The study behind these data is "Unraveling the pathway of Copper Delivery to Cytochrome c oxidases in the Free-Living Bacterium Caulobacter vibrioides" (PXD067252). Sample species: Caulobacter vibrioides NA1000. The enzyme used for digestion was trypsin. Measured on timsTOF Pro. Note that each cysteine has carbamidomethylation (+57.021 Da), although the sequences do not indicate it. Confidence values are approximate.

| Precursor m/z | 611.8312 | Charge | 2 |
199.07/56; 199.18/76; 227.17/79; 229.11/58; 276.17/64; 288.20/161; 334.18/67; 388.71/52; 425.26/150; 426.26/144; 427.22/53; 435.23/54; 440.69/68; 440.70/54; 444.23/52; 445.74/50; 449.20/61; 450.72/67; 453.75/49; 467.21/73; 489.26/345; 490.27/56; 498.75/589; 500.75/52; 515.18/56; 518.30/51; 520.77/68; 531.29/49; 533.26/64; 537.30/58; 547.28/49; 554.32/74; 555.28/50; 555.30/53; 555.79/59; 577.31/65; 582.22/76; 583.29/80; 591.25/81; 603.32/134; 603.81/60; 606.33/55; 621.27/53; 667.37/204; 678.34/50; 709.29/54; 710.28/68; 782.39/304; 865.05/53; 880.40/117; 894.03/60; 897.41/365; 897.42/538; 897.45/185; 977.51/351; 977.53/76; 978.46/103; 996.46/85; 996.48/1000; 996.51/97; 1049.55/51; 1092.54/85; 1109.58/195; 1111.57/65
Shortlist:
  LLVDDNQHIR - high, 99%
Mods: none | Chemical formula: C52H87N17O17 | Error: +1.0 ppm | Share of listed intensity explained: 50% | Backbone bonds with an ion: 7 of 9 | Source protein: Single domain receiver protein CleC (cleC, A0A0H3CBT5) | Protein positions: 11-20 | Protein's organism: Caulobacter vibrioides | Neutral mass: 1221.648 Da
Annotation:
199.07/56 unknown; 199.18/76 a2; 227.17/79 unknown; 229.11/58 unknown; 276.17/64 unknown; 288.20/161 y2; 334.18/67 y5^2; 388.71/52 unknown; 425.26/150 y3; 426.26/144 unknown; 427.22/53 unknown; 435.23/54 unknown; 440.69/68 unknown; 440.70/54 y7-17^2; 444.23/52 unknown; 445.74/50 unknown; 449.20/61 y7^2; 450.72/67 unknown; 453.75/49 unknown; 467.21/73 unknown; 489.26/345 unknown; 490.27/56 unknown; 498.75/589 y8^2; 500.75/52 unknown; 515.18/56 unknown; 518.30/51 unknown; 520.77/68 unknown; 531.29/49 unknown; 533.26/64 unknown; 537.30/58 unknown; 547.28/49 unknown; 554.32/74 unknown; 555.28/50 y9^2; 555.30/53 unknown; 555.79/59 y9^2 13C; 577.31/65 unknown; 582.22/76 unknown; 583.29/80 unknown; 591.25/81 unknown; 603.32/134 p-17^2; 603.81/60 unknown; 606.33/55 unknown; 621.27/53 unknown; 667.37/204 y5; 678.34/50 unknown; 709.29/54 unknown; 710.28/68 unknown; 782.39/304 y6; 865.05/53 unknown; 880.40/117 y7-17; 894.03/60 unknown; 897.41/365 unknown; 897.42/538 y7; 897.45/185 unknown; 977.51/351 unknown; 977.53/76 unknown; 978.46/103 y8-18; 996.46/85 unknown; 996.48/1000 y8; 996.51/97 unknown; 1049.55/51 unknown; 1092.54/85 y9-17; 1109.58/195 y9; 1111.57/65 unknown